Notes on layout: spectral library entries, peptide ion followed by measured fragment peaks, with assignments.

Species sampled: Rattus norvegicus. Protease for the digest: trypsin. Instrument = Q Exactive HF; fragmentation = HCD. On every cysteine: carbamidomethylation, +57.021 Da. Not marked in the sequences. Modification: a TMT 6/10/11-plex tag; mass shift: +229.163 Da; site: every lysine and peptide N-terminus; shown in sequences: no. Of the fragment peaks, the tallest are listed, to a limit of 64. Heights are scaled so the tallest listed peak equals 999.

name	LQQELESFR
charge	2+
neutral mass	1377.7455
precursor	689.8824
Peak, peak_mz, intensity, ion
1, 101.072, 111, Imm-Q
2, 102.056, 95, Imm-E
3, 110.072, 474, 
4, 112.087, 81, Imm-R-NH3
5, 120.081, 299, Imm-F
6, 133.061, 74, 
7, 136.076, 117, 
8, 158.093, 109, y1-NH3
9, 159.092, 78, 
10, 173.150, 73, 
11, 175.119, 592, y1
12, 175.157, 87, 
13, 188.161, 72, 
14, 216.821, 114, 
15, 216.842, 157, 
16, 216.863, 79, 
17, 230.171, 999, tag ion
18, 248.181, 203, 
19, 305.163, 80, y2-NH3
20, 315.260, 249, a1
21, 322.189, 89, y2
22, 343.255, 405, b1
23, 376.276, 487, 
24, 408.274, 306, 
25, 409.220, 298, y3
26, 457.809, 168, 
27, 471.315, 158, b2
28, 489.362, 105, 
29, 490.323, 76, 
30, 514.350, 127, 
31, 547.286, 85, 
32, 548.289, 103, 
33, 557.865, 201, 
34, 576.282, 555, 
35, 599.376, 92, b3
36, 618.374, 80, 
37, 623.388, 73, 
38, 651.354, 145, y5
39, 656.337, 95, 
40, 657.332, 195, 
41, 657.846, 125, 
42, 659.359, 117, 
43, 661.374, 401, 
44, 671.354, 70, 
45, 680.404, 94, 
46, 680.900, 344, 
47, 681.390, 205, 
48, 728.417, 267, b4
49, 841.499, 157, b5
50, 908.453, 79, y7
51, 921.474, 76, 
52, 970.538, 311, b6
53, 971.554, 87, 
54, 1034.552, 74, 
55, 1035.556, 118, 
56, 1036.506, 190, y8
57, 1057.580, 141, b7
58, 1149.595, 132, 
59, 1150.613, 71, 
60, 1204.647, 106, b8
61, 1219.689, 91, 
62, 1220.656, 350, 
63, 1221.647, 550, 
64, 1224.645, 293, 
Est. probability: 0.99

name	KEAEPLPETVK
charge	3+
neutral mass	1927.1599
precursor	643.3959
Peak, peak_mz, intensity, ion
1, 110.071, 112, 
2, 133.043, 117, 
3, 147.077, 428, 
4, 158.092, 117, 
5, 175.119, 475, 
6, 217.240, 335, 
7, 217.263, 186, 
8, 227.103, 115, 
9, 230.171, 418, tag ion
10, 248.181, 363, 
11, 280.722, 126, 
12, 315.738, 126, 
13, 318.124, 178, 
14, 351.731, 999, 
15, 376.276, 340, y1
16, 394.258, 114, b3++
17, 401.747, 211, y5++
18, 458.778, 495, b4++
19, 475.345, 126, y2
20, 484.290, 197, 
21, 497.783, 193, 
22, 498.288, 277, 
23, 507.307, 428, b5++
24, 528.935, 284, 
25, 548.813, 152, 
26, 549.853, 340, 
27, 550.347, 172, 
28, 562.307, 365, 
29, 562.807, 693, 
30, 563.849, 612, b6++
31, 571.947, 176, 
32, 576.392, 243, y3
33, 613.013, 114, 
34, 618.848, 110, 
35, 619.349, 231, 
36, 619.849, 275, 
37, 621.716, 165, 
38, 622.050, 342, 
39, 632.320, 177, 
40, 633.326, 179, 
41, 637.018, 220, 
42, 647.358, 197, 
43, 647.865, 281, 
44, 648.365, 391, 
45, 689.343, 376, 
46, 730.891, 114, 
47, 731.400, 294, 
48, 739.895, 148, 
49, 740.409, 290, 
50, 792.903, 340, 
51, 802.492, 759, y5
52, 803.454, 214, 
53, 804.439, 113, 
54, 857.419, 275, 
55, 884.953, 421, 
56, 885.455, 892, 
57, 892.933, 148, 
58, 916.553, 187, b4
59, 932.464, 120, 
60, 1013.627, 119, 
61, 1124.615, 126, 
62, 1126.679, 172, 
63, 1224.595, 229, 
64, 1225.576, 471, 
Est. probability: 0.99